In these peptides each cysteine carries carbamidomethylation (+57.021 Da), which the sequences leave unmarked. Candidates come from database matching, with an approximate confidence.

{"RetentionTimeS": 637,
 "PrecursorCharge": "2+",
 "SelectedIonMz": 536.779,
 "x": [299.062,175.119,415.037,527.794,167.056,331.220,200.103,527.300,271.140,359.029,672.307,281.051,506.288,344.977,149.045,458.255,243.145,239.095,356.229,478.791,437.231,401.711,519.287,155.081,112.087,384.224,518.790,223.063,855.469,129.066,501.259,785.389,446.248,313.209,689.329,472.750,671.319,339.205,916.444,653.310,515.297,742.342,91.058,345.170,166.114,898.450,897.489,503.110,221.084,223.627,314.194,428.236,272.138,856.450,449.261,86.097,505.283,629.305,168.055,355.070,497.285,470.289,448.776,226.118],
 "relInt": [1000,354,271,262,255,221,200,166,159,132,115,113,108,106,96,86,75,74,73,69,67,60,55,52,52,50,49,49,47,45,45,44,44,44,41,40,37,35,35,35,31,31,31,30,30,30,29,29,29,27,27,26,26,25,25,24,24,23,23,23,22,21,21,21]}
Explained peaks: 175.119 -> y1, 331.220 -> y2, 446.248 -> y3, 689.329 -> y6, 345.170 -> y6 2+, 401.711 -> y7 2+, 437.231 -> y8 2+, 472.750 -> y9 2+, 501.259 -> y10 2+, 129.066 -> b2, 200.103 -> b3, 271.140 -> b4, 384.224 -> b5, 742.342 -> b9, 313.209 -> y2-H2O, 314.194 -> y2-NH3, 428.236 -> y3-H2O, 671.319 -> y6-H2O, 672.307 -> y6-NH3, 785.389 -> y7-NH3, 243.145 -> a4, 356.229 -> a5, 86.097 -> imm. L/I, 112.087 -> imm. R-NH3
Candidate: AGAALGADDRR [confident]
Theoretical neutral mass: 1071.5421 Da
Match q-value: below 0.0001
Protein match: Coenzyme Q-binding protein COQ10 START domain-containing protein (FRAAL6787, Q0RAY0)
Location: 113-123
Protein's organism: Frankia alni
Measured neutral mass: 1071.543 Da
Stretches of unproven order: G6-D8

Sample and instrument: Organism(s): Frankia alni ACN14a. Enzyme: trypsin. The instrument was Q Exactive.